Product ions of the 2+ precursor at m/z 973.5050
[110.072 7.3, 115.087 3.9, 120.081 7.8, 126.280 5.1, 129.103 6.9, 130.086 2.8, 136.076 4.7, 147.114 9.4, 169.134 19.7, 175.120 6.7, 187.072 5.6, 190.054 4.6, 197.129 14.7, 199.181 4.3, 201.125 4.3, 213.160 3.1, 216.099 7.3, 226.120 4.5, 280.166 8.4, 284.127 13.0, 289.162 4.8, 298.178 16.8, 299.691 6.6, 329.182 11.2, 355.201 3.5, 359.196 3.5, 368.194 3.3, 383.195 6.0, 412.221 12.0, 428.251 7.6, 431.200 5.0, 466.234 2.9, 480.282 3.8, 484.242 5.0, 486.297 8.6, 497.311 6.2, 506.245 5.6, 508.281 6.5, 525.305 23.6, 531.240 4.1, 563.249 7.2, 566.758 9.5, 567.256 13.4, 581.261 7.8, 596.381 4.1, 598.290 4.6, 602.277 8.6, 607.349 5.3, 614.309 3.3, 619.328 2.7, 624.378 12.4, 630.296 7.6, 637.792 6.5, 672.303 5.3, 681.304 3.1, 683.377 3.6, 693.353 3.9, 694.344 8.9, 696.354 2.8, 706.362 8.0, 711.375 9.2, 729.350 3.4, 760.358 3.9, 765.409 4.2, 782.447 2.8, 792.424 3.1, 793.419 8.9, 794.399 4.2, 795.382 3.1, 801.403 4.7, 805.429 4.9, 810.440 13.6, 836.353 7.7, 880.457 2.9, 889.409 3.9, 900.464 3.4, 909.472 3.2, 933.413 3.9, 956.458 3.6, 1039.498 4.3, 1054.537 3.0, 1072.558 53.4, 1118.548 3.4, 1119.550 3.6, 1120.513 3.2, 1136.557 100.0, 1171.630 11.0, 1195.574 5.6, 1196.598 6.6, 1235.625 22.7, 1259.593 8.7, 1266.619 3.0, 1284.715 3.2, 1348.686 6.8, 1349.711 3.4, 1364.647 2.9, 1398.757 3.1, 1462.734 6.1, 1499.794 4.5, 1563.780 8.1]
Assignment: GEPVTNLVPSM[Oxidation]VSLEETK [high]
Mods: oxidation on M11 | Intensity explained: 61% | Bond coverage: 13 of 17 | Taxon: Homo sapiens | Residues the ladder does not order: G1-E2, S10-M11, E15-T17
Explained peaks: y1 (147.114), y4 (506.245), y5 (619.328), y6 (706.362), y7 (805.429), y9 (1039.498), y10 (1136.557), y11 (1235.625), y12 (1348.686), y13 (1462.734), y14 (1563.780), y16^2 (880.457), b2 (187.072), b3 (284.127), b4 (383.195), b5 (484.242), b6 (598.290), b7 (711.375), b8 (810.440), y1-H2O (129.103), y1-NH3 (130.086), y3-H2O (359.196), y10-CH4SO (1072.558), y10-H2O (1118.548), y11-CH4SO (1171.630), y12-CH4SO (1284.715), y13-CH4SO (1398.757), y14-CH4SO (1499.794), b5-H2O (466.234), b6-NH3 (581.261), b7-H2O (693.353), b7-NH3 (694.344), b8-H2O (792.424), b8-NH3 (793.419), a4 (355.201), a7 (683.377), a8 (782.447), int(PVT-H2O) (280.166), int(PVT) (298.178), int(TNL) (329.182), int(PVTN) (412.221), int(VTNL) (428.251), int(VPSM[Oxidation]) (431.200), int(PVTNL) (525.305), int(PVTNLV) (624.378), y10-H2O 13C (1119.550)

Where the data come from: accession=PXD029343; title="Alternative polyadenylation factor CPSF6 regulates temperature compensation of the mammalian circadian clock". Species of origin: Homo sapiens. Recorded for this sample: strain: U-2 OS; material: cells. Enzyme used for proteolysis: trypsin. Fragmentation: HCD; instrument: Q Exactive HF.